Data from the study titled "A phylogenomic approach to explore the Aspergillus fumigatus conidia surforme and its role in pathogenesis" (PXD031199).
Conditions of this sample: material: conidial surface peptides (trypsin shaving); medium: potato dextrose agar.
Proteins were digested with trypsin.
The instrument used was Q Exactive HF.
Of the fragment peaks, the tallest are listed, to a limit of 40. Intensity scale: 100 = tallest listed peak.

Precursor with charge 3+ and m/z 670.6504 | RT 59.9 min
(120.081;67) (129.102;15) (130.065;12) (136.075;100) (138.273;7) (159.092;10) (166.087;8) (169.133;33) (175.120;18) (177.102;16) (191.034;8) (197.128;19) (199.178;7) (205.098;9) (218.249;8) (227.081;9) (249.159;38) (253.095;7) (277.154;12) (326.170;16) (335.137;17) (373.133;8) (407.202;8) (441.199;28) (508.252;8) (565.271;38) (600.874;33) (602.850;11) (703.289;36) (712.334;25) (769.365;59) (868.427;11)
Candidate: YIPVEDFDYVGFGTMTR - 0.99
Mods: none
Elemental formula: C93H132N20O28S
Bonds covered: 8 of 16
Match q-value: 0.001
Observed mass: 2008.929 Da
Stretches of unproven order: Y1-I2, P3-Y9, M15-T16
Ions assigned:
136.075: Y immonium
120.081: F immonium
769.365: y7
249.159: a2
565.271: y5
703.289: PVEDFD internal
169.133: PV-28 internal
712.334: y6
197.128: PV internal
175.120: y1
326.170: PVE internal
277.154: b2
868.427: y8
508.252: y4
407.202: y3